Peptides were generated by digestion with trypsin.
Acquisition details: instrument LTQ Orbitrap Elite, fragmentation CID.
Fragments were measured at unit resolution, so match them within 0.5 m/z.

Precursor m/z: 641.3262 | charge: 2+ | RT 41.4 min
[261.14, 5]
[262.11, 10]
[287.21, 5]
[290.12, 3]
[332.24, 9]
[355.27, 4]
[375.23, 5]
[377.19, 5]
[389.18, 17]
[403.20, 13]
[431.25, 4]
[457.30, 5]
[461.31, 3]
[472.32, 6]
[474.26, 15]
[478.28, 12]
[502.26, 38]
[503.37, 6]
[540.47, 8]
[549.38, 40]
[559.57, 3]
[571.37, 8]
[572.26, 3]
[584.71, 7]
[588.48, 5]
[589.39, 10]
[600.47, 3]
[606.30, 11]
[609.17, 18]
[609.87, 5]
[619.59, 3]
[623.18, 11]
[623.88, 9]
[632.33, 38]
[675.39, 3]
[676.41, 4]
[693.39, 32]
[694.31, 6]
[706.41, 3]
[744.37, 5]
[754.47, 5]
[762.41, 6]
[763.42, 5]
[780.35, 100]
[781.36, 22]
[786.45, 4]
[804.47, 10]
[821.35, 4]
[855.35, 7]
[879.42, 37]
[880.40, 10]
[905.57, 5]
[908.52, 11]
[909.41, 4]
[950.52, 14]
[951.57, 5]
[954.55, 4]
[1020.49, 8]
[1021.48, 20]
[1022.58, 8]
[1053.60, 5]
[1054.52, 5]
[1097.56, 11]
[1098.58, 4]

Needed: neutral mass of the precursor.
Neutral mass = 2 × (m/z − 1.00728) = 1280.638 Da.

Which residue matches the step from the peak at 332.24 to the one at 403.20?
The distance between the peaks is 70.96, which fits the residue mass of alanine (A), 71.04.

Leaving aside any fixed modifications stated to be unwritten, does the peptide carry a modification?
No modifications to list.

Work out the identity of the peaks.
* 780.35 = y7
* 549.38 = y10²⁺
* 632.33 = p-H2O²⁺
* 502.26 = b5
* 879.42 = y8
* 693.39 = y6
* 781.36 = y7 M+1
* 474.26 = a5
* 950.52 = y9
* 403.20 = b4
* 478.28 = y4
* 606.30 = y5
* 1097.56 = y10
* 589.39 = b6
* 804.47 = b8
* 262.11 = y2
* 880.40 = y8 M+1
* 332.24 = b3
* 540.47 = y10-H2O²⁺
* 1020.49 = b10
* 571.37 = b6-H2O
* 694.31 = y6 M+1
* 503.37 = b5 M+1
* 762.41 = y7-H2O
* 377.19 = y3
* 951.57 = y9 M+1
* 905.57 = b9
* 375.23 = a4
* 1098.58 = y10 M+1
* 786.45 = b8-H2O
* 676.41 = b7
* 675.39 = y6-H2O
* 572.26 = b6-H2O M+1
* 461.31 = y4-NH3

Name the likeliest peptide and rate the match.
IAFAVSSQTDSR - almost certain